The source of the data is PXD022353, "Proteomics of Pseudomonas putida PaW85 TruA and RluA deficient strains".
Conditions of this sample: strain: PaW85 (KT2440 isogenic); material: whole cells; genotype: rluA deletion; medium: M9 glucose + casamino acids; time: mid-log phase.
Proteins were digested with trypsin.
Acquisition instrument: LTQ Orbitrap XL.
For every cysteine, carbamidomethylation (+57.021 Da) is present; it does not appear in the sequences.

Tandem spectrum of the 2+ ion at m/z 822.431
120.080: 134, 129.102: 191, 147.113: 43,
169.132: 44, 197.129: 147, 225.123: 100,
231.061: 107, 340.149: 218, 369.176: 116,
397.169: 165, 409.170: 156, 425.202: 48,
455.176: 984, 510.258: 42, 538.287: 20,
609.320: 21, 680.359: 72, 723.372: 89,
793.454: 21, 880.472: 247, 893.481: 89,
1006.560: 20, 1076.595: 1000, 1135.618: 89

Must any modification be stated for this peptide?
Yes, record cyclisation to pyroglutamate on the N-terminus.

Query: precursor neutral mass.
Taking the proton mass 1.00728 off the m/z and then multiplying by 2 gives 1642.847 Da.

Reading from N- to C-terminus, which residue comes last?
K, lysine.

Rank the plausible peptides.
(-17.03)-QLDDLPVSLAALYDK - 99%

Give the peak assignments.
1076.595 (y(10)), 455.176 (b(4)), 880.472 (y(8)), 340.149 (b(3)), 129.102 (y(1)-H2O), 197.129 (a(2)), 231.061 (int. DD), 225.123 (b(2)), 680.359 (y(6)), 425.202 (y(3)), 147.113 (y(1)), 793.454 (y(7)), 609.320 (y(5)), 538.287 (y(4))

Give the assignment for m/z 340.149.
Ion b(3) is the peak at m/z 340.149: the first 3 residues (QLD), charge 1+.